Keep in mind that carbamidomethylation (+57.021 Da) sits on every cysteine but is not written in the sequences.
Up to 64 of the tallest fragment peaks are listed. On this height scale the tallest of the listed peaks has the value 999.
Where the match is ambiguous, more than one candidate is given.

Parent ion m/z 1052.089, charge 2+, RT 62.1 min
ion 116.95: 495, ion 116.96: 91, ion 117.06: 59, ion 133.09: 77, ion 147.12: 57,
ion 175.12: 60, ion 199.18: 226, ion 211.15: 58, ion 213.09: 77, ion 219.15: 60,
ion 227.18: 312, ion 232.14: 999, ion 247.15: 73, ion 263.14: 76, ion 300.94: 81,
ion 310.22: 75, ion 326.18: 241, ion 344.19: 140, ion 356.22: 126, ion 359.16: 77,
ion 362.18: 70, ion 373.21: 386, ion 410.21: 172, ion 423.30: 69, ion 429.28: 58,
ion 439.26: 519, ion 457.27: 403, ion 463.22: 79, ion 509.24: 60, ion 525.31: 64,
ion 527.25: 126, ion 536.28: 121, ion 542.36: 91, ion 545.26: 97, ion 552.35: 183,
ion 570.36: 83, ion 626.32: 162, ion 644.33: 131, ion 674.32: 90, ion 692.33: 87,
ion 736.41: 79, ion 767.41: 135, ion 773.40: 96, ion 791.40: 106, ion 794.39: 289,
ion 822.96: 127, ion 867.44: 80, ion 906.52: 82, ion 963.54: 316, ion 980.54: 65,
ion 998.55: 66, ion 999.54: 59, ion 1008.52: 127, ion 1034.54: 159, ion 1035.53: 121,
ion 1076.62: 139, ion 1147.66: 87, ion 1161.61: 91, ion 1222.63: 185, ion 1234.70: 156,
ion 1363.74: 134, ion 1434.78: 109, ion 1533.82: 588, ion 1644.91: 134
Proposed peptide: IIETLPTLGGQLSMLYPEK - near certain, 99%
Chemical formula: C96H159N21O29S | Calculated monoisotopic mass: 2102.1333 Da | Matched intensity: 39% | Neutral mass: 2102.163 Da | Order not shown by the fragments: P6-L8, G9-L12, S13-L15, P17-E18
What each peak is: 147.12 -> y1 | 199.18 -> a2 | 227.18 -> b2 | 326.18 -> int(IET-H2O) | 344.19 -> int(IET) | 356.22 -> b3 | 373.21 -> y3 | 429.28 -> a4 | 439.26 -> b4-H2O | 457.27 -> b4 | 536.28 -> y4 | 542.36 -> a5 | 552.35 -> b5-H2O | 570.36 -> b5 | 767.41 -> y14^2 | 867.44 -> y7 | 1222.63 -> y11 | 1533.82 -> y14

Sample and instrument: Conditions of this sample: material: bacterial cells; medium: meat simulation medium; time: exponential growth phase. Digest: trypsin. Instrument = Q Exactive HF-X; fragmentation = HCD.